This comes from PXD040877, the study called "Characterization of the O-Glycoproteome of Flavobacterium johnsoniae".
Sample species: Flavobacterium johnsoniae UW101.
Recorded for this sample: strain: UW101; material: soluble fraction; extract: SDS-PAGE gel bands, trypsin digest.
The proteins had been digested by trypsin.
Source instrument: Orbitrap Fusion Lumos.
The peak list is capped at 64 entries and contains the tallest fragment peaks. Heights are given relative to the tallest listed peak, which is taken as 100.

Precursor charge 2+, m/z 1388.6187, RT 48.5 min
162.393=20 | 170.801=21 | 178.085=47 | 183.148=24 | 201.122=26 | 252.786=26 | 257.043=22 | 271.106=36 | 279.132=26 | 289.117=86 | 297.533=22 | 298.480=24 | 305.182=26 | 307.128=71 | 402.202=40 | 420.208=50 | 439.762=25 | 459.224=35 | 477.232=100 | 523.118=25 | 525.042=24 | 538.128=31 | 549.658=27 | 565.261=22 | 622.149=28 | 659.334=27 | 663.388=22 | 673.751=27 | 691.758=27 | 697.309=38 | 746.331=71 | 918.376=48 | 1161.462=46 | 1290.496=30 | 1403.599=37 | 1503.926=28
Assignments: y3 = 305.182 | y6 = 746.331 | y8 = 918.376 | y10 = 1161.462 | y11 = 1290.496 | y12 = 1403.599 | b2 = 307.128 | b3 = 420.208 | b4 = 477.232 | y2-NH3 = 201.122 | y5-H2O = 565.261 | b2-H2O = 289.117 | b3-H2O = 402.202 | b4-H2O = 459.224 | b6-H2O = 659.334 | a1 = 178.085 | a2 = 279.132
Putative IDs: {"[Acetyl]-YTIGLSPLADNADIENEGDYYDSAK": "tentative"}
Precursor neutral mass: 2775.223 Da